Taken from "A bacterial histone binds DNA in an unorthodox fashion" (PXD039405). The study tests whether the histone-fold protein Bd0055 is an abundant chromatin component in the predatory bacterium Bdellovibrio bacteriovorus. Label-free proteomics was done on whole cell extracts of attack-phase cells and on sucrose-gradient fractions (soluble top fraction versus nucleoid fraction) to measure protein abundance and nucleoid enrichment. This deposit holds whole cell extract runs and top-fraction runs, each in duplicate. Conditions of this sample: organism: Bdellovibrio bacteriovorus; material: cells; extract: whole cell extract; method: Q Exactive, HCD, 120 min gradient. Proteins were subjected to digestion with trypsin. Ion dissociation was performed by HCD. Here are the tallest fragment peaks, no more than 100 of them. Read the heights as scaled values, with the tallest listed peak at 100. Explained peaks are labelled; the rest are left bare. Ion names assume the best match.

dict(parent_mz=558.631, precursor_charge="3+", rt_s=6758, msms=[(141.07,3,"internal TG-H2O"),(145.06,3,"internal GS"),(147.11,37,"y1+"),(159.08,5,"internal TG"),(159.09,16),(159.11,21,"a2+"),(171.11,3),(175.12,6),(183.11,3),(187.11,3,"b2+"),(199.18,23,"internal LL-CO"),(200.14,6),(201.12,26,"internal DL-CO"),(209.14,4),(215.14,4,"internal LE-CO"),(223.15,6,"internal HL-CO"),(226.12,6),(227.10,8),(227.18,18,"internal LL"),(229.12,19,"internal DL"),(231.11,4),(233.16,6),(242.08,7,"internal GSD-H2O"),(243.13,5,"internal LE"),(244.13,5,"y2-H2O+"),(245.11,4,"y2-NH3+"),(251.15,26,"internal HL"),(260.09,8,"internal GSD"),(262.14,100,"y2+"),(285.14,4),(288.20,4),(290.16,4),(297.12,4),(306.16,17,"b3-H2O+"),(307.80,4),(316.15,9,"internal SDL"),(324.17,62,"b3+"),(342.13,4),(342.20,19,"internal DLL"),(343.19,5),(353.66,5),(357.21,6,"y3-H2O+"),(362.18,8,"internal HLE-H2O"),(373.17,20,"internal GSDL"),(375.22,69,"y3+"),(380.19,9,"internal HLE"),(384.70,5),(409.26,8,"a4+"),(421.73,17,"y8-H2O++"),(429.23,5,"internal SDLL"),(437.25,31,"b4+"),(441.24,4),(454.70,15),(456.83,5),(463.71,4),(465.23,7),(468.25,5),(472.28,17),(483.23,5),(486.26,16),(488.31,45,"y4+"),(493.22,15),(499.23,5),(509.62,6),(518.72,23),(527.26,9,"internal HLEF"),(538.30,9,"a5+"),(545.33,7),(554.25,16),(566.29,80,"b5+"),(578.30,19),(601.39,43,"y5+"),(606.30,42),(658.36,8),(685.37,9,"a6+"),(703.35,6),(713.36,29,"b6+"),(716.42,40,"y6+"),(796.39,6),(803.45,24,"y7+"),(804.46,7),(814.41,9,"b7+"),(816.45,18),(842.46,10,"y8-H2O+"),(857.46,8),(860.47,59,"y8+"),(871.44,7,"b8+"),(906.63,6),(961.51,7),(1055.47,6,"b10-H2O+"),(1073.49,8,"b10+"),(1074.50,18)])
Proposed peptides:
#1 SVHLEFTGSDLLIDK	confident, 99%
Mods: none
Monoisotopic mass: 1672.8672 Da
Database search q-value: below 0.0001
Protein match: histidine kinase (cheA, Q6MQA1)
Organism: Bdellovibrio bacteriovorus
Measured neutral mass: 1672.871 Da
Order not fixed by the main ion series: S1-V2